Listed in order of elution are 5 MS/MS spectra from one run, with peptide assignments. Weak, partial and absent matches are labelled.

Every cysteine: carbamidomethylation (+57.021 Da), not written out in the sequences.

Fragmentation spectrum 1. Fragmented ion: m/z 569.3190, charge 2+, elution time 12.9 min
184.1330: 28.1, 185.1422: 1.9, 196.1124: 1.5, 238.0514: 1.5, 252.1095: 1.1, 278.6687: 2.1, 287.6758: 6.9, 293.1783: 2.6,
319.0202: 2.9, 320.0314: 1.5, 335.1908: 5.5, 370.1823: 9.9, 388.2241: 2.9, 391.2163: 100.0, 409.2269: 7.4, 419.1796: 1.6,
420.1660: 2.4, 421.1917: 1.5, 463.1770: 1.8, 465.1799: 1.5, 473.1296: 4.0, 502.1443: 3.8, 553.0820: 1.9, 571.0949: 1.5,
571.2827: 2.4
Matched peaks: none made
Top candidate: YGVADLKMLK
Chance of being right: 60%
Precursor neutral mass: 1136.623 Da

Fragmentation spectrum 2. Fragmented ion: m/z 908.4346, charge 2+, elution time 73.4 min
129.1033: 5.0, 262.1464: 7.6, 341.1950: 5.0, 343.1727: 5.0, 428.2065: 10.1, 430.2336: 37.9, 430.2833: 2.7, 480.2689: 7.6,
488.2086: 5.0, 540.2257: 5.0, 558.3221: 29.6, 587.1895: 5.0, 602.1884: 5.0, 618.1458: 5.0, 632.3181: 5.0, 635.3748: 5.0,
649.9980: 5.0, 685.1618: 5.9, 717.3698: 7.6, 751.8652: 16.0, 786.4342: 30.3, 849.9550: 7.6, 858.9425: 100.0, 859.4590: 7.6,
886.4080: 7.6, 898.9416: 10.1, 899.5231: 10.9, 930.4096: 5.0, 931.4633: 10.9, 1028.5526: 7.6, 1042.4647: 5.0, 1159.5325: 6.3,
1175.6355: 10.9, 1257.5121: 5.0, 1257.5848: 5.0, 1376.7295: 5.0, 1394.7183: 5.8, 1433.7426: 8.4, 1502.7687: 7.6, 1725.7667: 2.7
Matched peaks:
262.1464 → y2
430.2336 → y4
558.3221 → y5
786.4342 → y7
899.5231 → y8
1028.5526 → y9
1175.6355 → y10
1376.7295 → y12
1433.7426 → y13
717.3698 → y13++
1257.5121 → b11
129.1033 → y1-H2O
1502.7687 → y14-H3PO4
751.8652 → y14-H3PO4++
341.1950 → b4-H3PO4
428.2065 → b5-H3PO4
931.4633 → b9-H3PO4
1159.5325 → b11-H3PO4
858.9425 → parent-H3PO4++
898.9416 → parent-H2O++
Top candidate: TLS[+79.9663]GSNFEIEVKPADK selected as M+1
Chance of being right: 80%
Alternative assignments: T[+79.9663]LSGSNFEIEVKPADK selected as M+1, probability 15%
Precursor neutral mass: 1814.855 Da (M+1 peak)

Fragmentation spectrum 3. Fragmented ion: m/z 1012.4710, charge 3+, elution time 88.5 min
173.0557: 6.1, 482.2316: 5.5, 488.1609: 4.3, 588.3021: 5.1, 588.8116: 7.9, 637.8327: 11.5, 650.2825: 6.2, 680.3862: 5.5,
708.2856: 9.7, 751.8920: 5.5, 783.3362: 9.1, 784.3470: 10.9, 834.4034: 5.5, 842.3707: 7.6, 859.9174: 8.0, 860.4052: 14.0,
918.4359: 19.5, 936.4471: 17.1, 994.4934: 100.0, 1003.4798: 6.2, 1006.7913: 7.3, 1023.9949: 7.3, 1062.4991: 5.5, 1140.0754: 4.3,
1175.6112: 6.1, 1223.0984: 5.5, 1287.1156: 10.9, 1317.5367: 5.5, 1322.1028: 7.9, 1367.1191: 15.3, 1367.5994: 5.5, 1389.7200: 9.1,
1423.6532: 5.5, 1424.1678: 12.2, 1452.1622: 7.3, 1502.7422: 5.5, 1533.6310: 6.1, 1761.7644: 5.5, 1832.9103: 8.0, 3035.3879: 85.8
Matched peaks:
1317.5367 → y12
1533.6310 → y14
1761.7644 → y16
834.4034 → b7
482.2316 → b8++
1062.4991 → b9
1175.6112 → b10
588.3021 → b10++
637.8327 → b11++
1389.7200 → b12
1502.7422 → b13
751.8920 → b13++
859.9174 → b15++
1832.9103 → b17
1023.9949 → b19++
1287.1156 → b23++
1367.1191 → b24++
1423.6532 → b25++
1452.1622 → b26++
173.0557 → y2-NH3
1140.0754 → b21-H2O++
1006.7913 → parent-NH3+++
3035.3879 → parent
680.3862 → internal PIQEVI
860.4052 → b15++ M+1
1367.5994 → b24++ M+1
1424.1678 → b25++ M+1
Top candidate: DHDKPIQEVIVDLTDGGVDYSFECIGN
Chance of being right: 99%
Theoretical neutral mass: 3034.3866 Da
Precursor error: +1.5 ppm
Explained intensity: 57%
Precursor neutral mass: 3034.391 Da
Order not shown by the fragments: D1-Q7, T14-D15, V18-D19, Y20-E23

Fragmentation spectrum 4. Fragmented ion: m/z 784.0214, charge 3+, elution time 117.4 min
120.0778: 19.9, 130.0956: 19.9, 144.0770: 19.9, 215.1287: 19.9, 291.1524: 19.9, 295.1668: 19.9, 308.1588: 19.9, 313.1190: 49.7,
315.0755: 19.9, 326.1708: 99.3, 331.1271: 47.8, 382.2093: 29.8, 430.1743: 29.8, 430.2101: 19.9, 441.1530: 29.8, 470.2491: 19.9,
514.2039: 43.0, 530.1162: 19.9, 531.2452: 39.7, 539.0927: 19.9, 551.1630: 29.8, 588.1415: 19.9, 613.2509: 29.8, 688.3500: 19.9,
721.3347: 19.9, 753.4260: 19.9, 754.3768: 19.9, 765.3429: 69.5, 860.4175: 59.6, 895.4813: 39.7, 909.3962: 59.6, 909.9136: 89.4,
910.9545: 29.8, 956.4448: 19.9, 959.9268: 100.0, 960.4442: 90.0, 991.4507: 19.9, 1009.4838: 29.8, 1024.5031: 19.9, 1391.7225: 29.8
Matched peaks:
688.3500 → y12++
909.3962 → y16++
959.9268 → y17++
1009.4838 → y18++
331.1271 → b3
430.2101 → b4
531.2452 → b5
291.1524 → y5-H2O++
754.3768 → y14-H3PO4++
860.4175 → y16-H3PO4++
910.9545 → y17-H3PO4++
960.4442 → y18-H3PO4++
313.1190 → b3-H2O
514.2039 → b5-NH3
909.9136 → b17-H2O++
Top candidate: DTNVTPDDDVSGIRS[+79.9663]PSAFFK selected as M+2
Chance of being right: 45%
Alternative assignments: DTNVTPDDDVSGIRSPS[+79.9663]AFFK selected as M+2, probability 25%; DTNVTPDDDVS[+79.9663]GIRSPSAFFK selected as M+2, probability 20%
Precursor neutral mass: 2349.042 Da (M+2 peak)

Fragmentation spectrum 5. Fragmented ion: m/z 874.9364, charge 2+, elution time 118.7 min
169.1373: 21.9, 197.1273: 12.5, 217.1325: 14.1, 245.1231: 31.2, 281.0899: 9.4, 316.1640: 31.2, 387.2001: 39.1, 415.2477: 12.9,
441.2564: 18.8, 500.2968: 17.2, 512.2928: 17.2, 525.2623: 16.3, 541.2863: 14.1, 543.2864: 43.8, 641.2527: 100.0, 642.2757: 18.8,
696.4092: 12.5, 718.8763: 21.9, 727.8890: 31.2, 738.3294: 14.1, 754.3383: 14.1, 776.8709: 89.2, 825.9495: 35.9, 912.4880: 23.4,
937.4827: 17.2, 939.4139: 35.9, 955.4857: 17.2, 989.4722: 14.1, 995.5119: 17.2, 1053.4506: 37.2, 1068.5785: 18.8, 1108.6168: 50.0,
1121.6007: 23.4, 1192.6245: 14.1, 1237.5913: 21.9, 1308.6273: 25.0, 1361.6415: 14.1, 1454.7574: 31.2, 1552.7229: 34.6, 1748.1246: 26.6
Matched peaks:
641.2527 → y5
754.3383 → y6
939.4139 → y8
1053.4506 → y9
1237.5913 → y11
1308.6273 → y12
1552.7229 → y14
776.8709 → y14++
197.1273 → b2
441.2564 → b4
512.2928 → b5
696.4092 → b7
995.5119 → b10
1108.6168 → b11
543.2864 → y5-H3PO4
955.4857 → y9-H3PO4
1068.5785 → y10-H3PO4
1454.7574 → y14-H3PO4
727.8890 → y14-H3PO4++
169.1373 → a2
825.9495 → parent-H3PO4++
316.1640 → internal PFA
387.2001 → internal PFAA
Top candidate: PVPFAAINANLPETS[+79.9663]K
Chance of being right: 80%
Alternative assignments: PVPFAAINANLPET[+79.9663]SK, probability 15%
Precursor neutral mass: 1747.858 Da

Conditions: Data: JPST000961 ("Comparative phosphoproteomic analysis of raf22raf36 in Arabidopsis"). Sampled organism(s): Arabidopsis thaliana. Proteolysis was carried out with trypsin. The measurements were made on TripleTOF 5600.